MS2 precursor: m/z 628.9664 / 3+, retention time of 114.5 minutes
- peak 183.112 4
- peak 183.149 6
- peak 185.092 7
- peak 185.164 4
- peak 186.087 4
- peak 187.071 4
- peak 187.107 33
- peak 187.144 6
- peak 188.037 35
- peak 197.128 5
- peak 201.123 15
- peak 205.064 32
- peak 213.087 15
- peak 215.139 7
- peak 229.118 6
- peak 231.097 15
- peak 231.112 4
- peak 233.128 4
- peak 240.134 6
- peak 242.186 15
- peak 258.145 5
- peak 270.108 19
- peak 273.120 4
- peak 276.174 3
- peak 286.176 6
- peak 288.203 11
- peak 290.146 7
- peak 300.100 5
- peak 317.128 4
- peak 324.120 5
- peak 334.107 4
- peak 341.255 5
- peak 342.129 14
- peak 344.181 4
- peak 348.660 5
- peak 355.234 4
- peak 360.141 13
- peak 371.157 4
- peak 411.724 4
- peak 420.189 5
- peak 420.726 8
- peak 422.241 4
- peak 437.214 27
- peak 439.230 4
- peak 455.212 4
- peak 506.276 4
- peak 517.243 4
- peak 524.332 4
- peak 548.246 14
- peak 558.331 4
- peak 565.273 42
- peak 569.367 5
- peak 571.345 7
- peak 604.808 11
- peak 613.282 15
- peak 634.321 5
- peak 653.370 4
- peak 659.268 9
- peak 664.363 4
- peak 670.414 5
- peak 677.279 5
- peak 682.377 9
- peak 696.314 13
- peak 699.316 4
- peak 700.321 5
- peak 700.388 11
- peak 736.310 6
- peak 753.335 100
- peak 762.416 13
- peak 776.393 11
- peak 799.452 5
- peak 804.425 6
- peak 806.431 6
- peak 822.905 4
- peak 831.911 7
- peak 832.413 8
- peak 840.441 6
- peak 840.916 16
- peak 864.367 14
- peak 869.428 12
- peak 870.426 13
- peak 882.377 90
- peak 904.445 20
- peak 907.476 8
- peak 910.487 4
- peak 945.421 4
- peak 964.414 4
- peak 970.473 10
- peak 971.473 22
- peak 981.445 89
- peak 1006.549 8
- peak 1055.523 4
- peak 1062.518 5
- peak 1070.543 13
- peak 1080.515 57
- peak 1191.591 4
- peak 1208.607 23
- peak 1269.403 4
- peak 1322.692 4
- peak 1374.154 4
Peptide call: GM[Oxidation]ETELKVVEGMQFDR - 99%
Chemical formula: C79H129N21O28S2; Calculated monoisotopic mass: 1883.8757 Da; Precursor mass error: +0.9 ppm; Bond coverage: 11 of 15; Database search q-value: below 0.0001; Source protein: Chaperonin GroEL (groEL, Q8KF02); Residues: 182-197; Species: Chlorobaculum tepidum; Neutral mass: 1883.877 Da
Interpreted peaks:
- 290.146: y2
- 437.214: y3
- 565.273: y4
- 696.314: y5
- 348.660: y5^2+
- 753.335: y6
- 882.377: y7
- 981.445: y8
- 1080.515: y9
- 1208.607: y10
- 604.808: y10^2+
- 776.393: y13^2+
- 840.916: y14^2+
- 205.064: b2
- 334.107: b3
- 677.279: b6
- 904.445: b8
- 273.120: y2-NH3
- 420.189: y3-NH3
- 548.246: y4-NH3
- 736.310: y6-NH3
- 864.367: y7-H2O
- 964.414: y8-NH3
- 1191.591: y10-NH3
- 831.911: y14-H2O^2+
- 270.108: b3-CH4SO
- 371.157: b4-CH4SO
- 613.282: b6-CH4SO
- 659.268: b6-H2O
- 840.441: b8-CH4SO
- 187.071: int EG
- 201.123: int VE-CO
- 213.087: int ET-H2O
- 229.118: int VE
- 231.097: int ET
- 242.186: int LK
- 317.128: int GMQ
- 341.255: int LKV
- 342.129: int ETE-H2O
- 344.181: int TEL
- 360.141: int ETE
- 832.413: y14-H2O^2+ iso1

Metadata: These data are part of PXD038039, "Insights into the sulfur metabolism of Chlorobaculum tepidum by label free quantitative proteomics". The sample comes from Chlorobaculum tepidum TLS. Sample details: material: whole cell lysate; time: 40 hours post incubation. Digestion: trypsin. Dissociation method: HCD.